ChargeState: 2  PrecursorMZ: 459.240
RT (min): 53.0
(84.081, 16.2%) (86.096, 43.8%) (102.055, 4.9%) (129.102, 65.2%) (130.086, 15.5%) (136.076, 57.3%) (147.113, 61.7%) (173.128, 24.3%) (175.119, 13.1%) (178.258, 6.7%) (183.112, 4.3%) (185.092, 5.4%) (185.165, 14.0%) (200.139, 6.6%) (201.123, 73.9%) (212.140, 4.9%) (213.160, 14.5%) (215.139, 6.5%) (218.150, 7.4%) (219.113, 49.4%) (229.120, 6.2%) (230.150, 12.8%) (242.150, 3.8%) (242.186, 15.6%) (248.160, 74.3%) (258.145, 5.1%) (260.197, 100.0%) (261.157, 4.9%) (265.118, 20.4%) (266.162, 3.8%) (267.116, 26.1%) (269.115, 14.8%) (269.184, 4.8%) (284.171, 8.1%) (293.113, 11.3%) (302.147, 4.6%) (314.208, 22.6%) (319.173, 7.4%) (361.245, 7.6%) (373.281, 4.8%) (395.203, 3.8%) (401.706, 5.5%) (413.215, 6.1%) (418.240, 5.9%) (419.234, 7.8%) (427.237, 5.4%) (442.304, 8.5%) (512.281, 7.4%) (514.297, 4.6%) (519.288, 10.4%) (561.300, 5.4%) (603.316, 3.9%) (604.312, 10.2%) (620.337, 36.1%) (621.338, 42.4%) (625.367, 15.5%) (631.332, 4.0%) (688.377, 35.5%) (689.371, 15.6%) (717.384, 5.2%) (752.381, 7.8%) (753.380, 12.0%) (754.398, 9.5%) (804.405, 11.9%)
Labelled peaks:
147.113 y1 +K
284.171 y2 +H
413.215 y3 +E
512.281 y4 +V
625.367 y5 +L
754.398 y6 +E
293.113 b2 +YE
129.102 y1-H2O
130.086 y1-NH3
266.162 y2-H2O
395.203 y3-H2O
265.118 a2
84.081 Imm-K-NH3
86.096 Imm-L/I
102.055 Imm-E
136.076 Imm-Y
Potential peptides:
  YELVEHK (confidence 0.99)
Modifications: none
Theoretical neutral mass: 916.4654 Da
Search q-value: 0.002
Neutral mass: 916.465 Da
Order taken from the database: none

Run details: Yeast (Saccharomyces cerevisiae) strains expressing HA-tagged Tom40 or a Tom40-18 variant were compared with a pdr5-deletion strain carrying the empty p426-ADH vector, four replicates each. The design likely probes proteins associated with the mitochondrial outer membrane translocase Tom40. Sample details: organism: Saccharomyces cerevisiae. Enzymatic digestion was performed using trypsin. Acquired with HCD fragmentation.